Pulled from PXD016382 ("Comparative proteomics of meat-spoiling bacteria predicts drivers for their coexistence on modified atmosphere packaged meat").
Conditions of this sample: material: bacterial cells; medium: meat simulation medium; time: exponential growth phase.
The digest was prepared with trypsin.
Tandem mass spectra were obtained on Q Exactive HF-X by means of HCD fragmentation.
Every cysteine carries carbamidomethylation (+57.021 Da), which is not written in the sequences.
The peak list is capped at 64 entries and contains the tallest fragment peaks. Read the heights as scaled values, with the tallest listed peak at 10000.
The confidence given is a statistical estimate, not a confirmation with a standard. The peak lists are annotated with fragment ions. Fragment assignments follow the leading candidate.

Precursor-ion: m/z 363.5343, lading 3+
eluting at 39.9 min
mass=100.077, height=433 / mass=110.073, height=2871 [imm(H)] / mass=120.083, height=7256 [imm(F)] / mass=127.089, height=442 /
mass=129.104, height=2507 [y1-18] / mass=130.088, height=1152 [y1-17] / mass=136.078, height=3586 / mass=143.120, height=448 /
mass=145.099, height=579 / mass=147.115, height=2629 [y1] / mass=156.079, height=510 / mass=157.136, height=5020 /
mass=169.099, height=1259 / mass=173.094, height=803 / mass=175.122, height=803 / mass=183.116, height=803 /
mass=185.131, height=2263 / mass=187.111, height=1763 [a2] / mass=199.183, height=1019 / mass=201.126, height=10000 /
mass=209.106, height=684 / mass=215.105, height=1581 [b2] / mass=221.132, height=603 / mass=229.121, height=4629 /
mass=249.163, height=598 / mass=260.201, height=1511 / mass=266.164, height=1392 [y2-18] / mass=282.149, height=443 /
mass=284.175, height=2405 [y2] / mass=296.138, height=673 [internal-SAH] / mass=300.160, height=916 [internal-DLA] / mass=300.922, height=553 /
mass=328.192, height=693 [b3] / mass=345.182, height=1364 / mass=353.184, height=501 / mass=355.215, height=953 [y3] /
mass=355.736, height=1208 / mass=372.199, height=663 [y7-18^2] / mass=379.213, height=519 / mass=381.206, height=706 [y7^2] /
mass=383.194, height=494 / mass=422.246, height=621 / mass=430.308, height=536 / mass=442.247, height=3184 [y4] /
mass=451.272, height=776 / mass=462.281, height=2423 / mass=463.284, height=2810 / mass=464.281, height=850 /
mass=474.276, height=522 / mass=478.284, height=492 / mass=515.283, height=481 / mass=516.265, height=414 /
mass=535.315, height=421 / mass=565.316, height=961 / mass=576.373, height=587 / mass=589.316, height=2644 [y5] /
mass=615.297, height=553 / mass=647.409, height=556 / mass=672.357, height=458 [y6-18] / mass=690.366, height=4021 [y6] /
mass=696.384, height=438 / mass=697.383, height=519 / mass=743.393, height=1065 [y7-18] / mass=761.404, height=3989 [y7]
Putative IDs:
1. VDLATFSAHK: very strong
PTMs: none | Formula: C49H77N13O15 | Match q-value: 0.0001 | Taxon: Carnobacterium maltaromaticum | Order not shown by the fragments: V1-D2